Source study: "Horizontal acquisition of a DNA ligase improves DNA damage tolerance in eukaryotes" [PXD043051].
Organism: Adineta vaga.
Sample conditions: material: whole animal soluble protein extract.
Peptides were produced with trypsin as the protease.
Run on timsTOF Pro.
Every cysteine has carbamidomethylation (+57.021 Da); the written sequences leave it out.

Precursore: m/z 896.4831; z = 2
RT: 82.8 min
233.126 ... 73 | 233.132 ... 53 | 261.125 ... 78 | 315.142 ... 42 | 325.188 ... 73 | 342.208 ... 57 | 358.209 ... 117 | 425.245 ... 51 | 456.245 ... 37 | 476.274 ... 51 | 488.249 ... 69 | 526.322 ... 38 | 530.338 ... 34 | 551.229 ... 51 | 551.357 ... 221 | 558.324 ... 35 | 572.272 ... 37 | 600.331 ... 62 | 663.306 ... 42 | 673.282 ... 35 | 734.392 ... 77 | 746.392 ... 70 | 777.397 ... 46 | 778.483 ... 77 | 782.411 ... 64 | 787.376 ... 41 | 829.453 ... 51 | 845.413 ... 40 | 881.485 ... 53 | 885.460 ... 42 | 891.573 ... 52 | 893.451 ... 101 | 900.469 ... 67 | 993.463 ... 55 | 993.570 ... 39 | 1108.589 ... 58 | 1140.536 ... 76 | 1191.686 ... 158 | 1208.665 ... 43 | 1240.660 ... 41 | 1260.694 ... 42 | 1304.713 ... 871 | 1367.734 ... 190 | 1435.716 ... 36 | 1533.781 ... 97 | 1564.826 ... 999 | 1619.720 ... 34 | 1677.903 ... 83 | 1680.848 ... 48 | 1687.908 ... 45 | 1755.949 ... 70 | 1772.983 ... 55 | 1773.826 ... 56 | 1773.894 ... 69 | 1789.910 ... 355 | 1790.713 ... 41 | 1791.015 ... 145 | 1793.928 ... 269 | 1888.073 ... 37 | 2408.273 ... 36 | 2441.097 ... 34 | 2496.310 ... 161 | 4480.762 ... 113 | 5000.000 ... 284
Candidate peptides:
* NLPYPVDIYQLTIDK, probability 99%
Formula: C84H130N18O25
Calculated mass: 1790.9455 Da
Error: +3.5 ppm
Bonds covered: 7 of 14
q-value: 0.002
Measured neutral mass: 1790.952 Da
Ion assignments:
- y4, 476.274
- y8, 993.570
- y9, 1108.589
- y11, 1304.713
- y12²⁺, 734.392
- y13, 1564.826
- y14, 1677.903
- b3, 325.188
- b4, 488.249
- internal PYPVD, 572.272